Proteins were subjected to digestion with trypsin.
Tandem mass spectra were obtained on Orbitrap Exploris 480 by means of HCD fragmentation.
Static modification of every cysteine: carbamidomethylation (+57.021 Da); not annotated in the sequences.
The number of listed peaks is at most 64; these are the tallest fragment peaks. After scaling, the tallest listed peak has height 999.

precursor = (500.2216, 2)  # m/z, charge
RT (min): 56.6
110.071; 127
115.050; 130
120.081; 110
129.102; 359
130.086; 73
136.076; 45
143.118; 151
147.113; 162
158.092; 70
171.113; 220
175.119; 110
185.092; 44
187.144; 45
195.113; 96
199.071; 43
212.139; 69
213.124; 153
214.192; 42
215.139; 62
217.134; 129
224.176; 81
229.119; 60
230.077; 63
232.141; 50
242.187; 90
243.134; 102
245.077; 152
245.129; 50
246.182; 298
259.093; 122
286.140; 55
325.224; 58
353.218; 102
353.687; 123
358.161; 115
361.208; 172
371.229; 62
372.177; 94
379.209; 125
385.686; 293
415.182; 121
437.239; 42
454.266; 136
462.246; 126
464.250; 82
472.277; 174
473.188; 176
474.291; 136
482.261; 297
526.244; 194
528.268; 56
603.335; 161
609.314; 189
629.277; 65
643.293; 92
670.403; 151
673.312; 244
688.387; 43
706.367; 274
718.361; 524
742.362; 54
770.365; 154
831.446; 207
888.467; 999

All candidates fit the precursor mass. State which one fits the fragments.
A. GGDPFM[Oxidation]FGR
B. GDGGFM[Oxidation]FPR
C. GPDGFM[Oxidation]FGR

Result: A, GGDPFM[Oxidation]FGR. Matched b and y ions: 9 for A, 4 for B and 5 for C.

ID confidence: near certain
Interpreted peaks: 385.686 y6²⁺, 706.367 y6-CH4SO, 673.312 y5, 526.244 y4, 609.314 y5-CH4SO, 770.365 y6, 115.050 b2, 462.246 y4-CH4SO, 379.209 y3, 353.687 y6-CH4SO²⁺, 120.081 imm F, 175.119 y1, 158.092 y1-NH3, 230.077 b3, 232.141 y2